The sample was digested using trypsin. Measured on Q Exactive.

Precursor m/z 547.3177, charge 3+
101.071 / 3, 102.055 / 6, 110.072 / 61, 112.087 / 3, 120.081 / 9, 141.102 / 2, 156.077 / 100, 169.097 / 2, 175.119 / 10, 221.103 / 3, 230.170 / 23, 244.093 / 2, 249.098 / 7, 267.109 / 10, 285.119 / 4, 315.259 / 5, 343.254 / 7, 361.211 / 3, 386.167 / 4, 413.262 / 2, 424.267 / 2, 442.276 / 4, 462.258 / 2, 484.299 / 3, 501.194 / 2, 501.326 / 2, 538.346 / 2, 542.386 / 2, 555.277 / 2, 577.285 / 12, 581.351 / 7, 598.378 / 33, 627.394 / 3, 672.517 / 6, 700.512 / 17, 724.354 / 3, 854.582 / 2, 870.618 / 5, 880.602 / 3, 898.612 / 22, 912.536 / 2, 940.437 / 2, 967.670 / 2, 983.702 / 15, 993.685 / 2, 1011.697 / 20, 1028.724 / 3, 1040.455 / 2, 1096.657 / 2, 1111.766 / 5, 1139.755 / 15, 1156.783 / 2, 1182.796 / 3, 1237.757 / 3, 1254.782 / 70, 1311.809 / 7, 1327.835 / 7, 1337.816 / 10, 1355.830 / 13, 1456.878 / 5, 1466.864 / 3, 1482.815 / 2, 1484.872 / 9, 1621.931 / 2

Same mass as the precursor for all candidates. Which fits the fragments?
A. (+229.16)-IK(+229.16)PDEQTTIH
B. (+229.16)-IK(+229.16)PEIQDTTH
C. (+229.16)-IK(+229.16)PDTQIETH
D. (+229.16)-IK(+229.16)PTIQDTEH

D ((+229.16)-IK(+229.16)PTIQDTEH).

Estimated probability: 0.99
Annotated peaks: 156.08 (y1+), 1254.78 (b7+), 110.07 (immonium H), 230.17 (cleaved tag), 898.61 (b4+), 1011.70 (b5+), 700.51 (b2+), 983.70 (a5+), 1139.76 (b6+), 1355.83 (b8+), 1337.82 (b8-H2O+), 267.11 (y2-H2O+), 1484.87 (b9+), 1327.84 (a8+), 343.25 (b1+), 672.52 (a2+), 102.06 (immonium E), 870.62 (a4+), 1456.88 (a9+), 315.26 (a1+), 1111.77 (a6+), 386.17 (y3+), 285.12 (y2+), 880.60 (b4-H2O+), 1466.86 (b9-H2O+), 1237.76 (b7-NH3+), 101.07 (immonium Q), 555.28 (PTIQD internal), 244.09 (QD internal), 501.19 (y4+), 940.44 (y8+), 993.69 (b5-H2O+)